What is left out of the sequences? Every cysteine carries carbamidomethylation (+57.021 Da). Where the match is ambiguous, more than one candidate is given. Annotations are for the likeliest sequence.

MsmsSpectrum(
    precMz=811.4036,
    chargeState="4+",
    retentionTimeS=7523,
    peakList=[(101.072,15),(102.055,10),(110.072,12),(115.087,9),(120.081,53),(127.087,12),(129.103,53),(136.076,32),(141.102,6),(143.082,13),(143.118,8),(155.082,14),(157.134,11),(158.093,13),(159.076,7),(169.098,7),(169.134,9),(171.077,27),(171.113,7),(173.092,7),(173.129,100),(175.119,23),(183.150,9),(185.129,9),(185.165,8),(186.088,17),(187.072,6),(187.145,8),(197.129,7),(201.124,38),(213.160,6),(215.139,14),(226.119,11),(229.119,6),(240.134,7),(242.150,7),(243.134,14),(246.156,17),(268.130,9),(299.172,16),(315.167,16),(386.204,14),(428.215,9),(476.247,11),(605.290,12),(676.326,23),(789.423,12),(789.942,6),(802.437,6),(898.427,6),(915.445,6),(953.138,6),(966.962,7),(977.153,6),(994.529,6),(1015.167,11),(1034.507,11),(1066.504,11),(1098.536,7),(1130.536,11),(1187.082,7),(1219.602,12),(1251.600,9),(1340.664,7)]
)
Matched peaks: 175.119: y1 +R; 246.156: y2 +A; 476.247: y4 +TE; 605.290: y5 +E; 676.326: y6 +A; 898.427: y16²⁺; 966.962: y17²⁺ +H; 1066.504: y19²⁺ +AQ; 1130.536: y20²⁺ +Q; 1187.082: y21²⁺ +L; 1251.600: y22²⁺ +E; 915.445: y24³⁺ +EI; 953.138: y25³⁺ +L; 201.124: b2 +TV; 315.167: b3 +N; 386.204: b4 +A; 158.093: y1-NH3; 173.129: a2; 157.134: AL-CO internal; 185.129: AL internal; 186.088: NA internal; 187.145: TL-CO internal; 197.129: TL-H2O internal; 215.139: TL internal; 242.150: LQ internal; 243.134: LE internal; 299.172: NAL internal; 428.215: NALE internal; 101.072: Imm-Q; 102.055: Imm-E; 110.072: Imm-H
Shortlist:
#1 TVNALEIELQAQHSMRN(deam)SLESTLAETEAR (low)
#2 TVNALEIELQAQHSM(ox)RDALESTLAETEAR (low)
More than one sequence is compatible with the scan.

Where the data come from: The sample is from Homo sapiens. Archaeological human dental calculus was analysed by shotgun proteomics to detect the milk whey protein beta-lactoglobulin as a direct, species-specific biomarker of dairy consumption. Individuals from many historic populations spanning the Bronze Age to the 19th century were surveyed. This dataset holds the Q Exactive runs of calculus extracts together with extraction and instrument blanks. Dental calculus decalcified and digested with trypsin using a FASP protocol modified for degraded samples; nanoUPLC on EASY-Spray PepMap C18 (50 cm), 2–40% acetonitrile gradient; Q Exactive data-dependent top-15 HCD acquisition. Sample conditions: method: Q Exactive, nanoUPLC C18, data-dependent MS/MS; material: archaeological dental calculus; extract: FASP tryptic peptides. Digest: trypsin. Which fragmentation method? HCD.